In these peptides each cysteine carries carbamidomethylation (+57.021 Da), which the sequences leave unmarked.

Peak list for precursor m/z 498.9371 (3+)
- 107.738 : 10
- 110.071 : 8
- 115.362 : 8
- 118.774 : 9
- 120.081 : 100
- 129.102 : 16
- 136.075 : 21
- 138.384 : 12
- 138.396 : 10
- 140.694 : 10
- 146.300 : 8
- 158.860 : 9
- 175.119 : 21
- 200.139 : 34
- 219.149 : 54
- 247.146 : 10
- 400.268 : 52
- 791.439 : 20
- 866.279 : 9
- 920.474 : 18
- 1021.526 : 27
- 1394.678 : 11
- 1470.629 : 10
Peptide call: FVNLTEYLDPKR
Conf.: 0.99
Could also be: none
Molecular formula: C69H107N17O20
Monoisotopic mass: 1493.7878 Da
Precursor mass error: +1.1 ppm
Cleavages seen: 6 of 11
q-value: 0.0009
Protein: Ubiquitin-like modifier-activating enzyme ATG7 (ASPBRDRAFT_37663, A0A1L9UUR2)
Observed mass: 1493.789 Da
Residues the ladder does not order: F1-V2, N3-L4, Y7-D9, P10-K11
Ions assigned:
175.119 y(1)
400.268 y(3)
791.439 y(6)
920.474 y(7)
1021.526 y(8)
247.146 b(2)
219.149 a(2)
120.081 imm(F)
136.075 imm(Y)

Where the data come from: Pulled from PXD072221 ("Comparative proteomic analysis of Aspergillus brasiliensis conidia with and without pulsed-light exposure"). The sample was sourced from Aspergillus brasiliensis CBS 101740. Recorded for this sample: strain: CBS 101740; material: conidia; treatment: untreated control; dose: 0 J/cm2. Enzyme used for proteolysis: trypsin. Spectra from Q Exactive HF.